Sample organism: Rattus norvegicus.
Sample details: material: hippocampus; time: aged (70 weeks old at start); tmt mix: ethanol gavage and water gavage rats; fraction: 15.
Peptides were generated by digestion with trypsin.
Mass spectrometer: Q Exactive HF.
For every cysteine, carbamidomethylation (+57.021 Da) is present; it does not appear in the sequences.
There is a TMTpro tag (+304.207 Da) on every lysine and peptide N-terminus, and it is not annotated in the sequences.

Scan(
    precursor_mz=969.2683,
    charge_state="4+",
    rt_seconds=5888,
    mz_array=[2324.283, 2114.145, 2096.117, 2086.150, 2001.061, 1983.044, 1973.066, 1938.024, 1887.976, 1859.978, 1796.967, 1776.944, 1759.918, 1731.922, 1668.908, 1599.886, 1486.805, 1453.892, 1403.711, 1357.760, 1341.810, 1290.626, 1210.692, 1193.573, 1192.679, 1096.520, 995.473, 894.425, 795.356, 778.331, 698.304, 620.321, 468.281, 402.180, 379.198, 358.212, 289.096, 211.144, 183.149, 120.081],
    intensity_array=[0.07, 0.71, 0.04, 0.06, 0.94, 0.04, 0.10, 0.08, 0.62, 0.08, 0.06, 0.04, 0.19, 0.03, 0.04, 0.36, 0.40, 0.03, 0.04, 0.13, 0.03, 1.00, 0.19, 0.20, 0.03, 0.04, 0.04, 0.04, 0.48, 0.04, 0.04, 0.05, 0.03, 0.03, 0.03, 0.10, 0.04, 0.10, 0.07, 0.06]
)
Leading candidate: AEDASKFELCQLLPLFLPPTTVPPECHR
How sure: 0.99
Next best: nothing close
Mods: only the fixed ones
Calculated mass: 3873.0454 Da
Protein's organism: Rattus norvegicus
Measured neutral mass: 3873.044 Da
Ions assigned:
  120.081 imm. F
  183.149 internal-LP-CO
  211.144 internal-LP
  289.096 internal-CQ
  358.212 internal-PLF
  402.180 internal-LCQ
  620.321 b3
  698.304 y5
  778.331 y6-NH3
  795.356 y6
  894.425 y7
  995.473 y8
  1096.520 y9
  1192.679 b6-H2O
  1193.573 y10
  1210.692 b6
  1290.626 y11
  1357.760 b7
  1403.711 y12
  1486.805 b8
  1599.886 b9
  1731.922 a10
  1759.918 b10
  1859.978 a11
  1887.976 b11
  1973.066 a12
  1983.044 b12-H2O
  2001.061 b12
  2086.150 a13
  2096.117 b13-H2O
  2114.145 b13
  2324.283 b15